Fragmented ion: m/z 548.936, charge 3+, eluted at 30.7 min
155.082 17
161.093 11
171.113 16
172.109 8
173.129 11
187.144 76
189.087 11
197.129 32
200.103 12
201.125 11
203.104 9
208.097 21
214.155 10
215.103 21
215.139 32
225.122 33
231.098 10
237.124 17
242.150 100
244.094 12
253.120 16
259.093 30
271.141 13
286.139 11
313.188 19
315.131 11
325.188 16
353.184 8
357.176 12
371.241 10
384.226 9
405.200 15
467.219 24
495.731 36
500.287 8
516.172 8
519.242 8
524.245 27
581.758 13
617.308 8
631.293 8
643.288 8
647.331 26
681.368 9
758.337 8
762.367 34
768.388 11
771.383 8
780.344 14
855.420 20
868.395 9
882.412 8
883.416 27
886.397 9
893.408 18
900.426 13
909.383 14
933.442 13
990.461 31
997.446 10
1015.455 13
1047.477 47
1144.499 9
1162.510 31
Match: LQAAVDGPMDK(gg)KEE
Match probability: 75%
Alternatives: LQAAVDGPMDKK(gg)EE (confidence 20%)
Positional isomers that this scan does not fully resolve.
From protein: B-cell receptor-associated protein 31 (BCAP31, P51572)
Position in protein: 233-246
Protein's organism: Homo sapiens
Neutral mass: 1643.786 Da
Annotation (best match):
y3 +KEE 405.20
y3 2+ 203.10
y5 +DK(gg) 762.37
y6 +M 893.41
y7 +P 990.46
y7 2+ 495.73
y8 +G 1047.48
y8 2+ 524.25
y9 +D 1162.51
y9 2+ 581.76
y10 2+ +V 631.29
b2 +LQ 242.15
b3 +A 313.19
b4 +A 384.23
y2-H2O 259.09
y9-H2O 1144.50
b2-NH3 225.12
a2 214.16
internal GP 155.08
internal AV 171.11
internal QA-CO 172.11
internal QA 200.10
internal VD 215.10
internal QAA 271.14
internal AVD 286.14
internal AAVD 357.18
internal K(gg)K 371.24
internal K(gg)KE 500.29
internal MDK(gg)K 617.31

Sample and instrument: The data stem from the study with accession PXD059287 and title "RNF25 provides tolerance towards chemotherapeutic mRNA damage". Biological source: Homo sapiens. Sample details: strain: HAP1; material: cells; dose: 5 µM; time: 4 hours; extract: diGly (ubiquitin remnant) peptide enrichment. Digestion of the proteins employed trypsin. Fragmentation by HCD; spectra measured on Q Exactive Plus.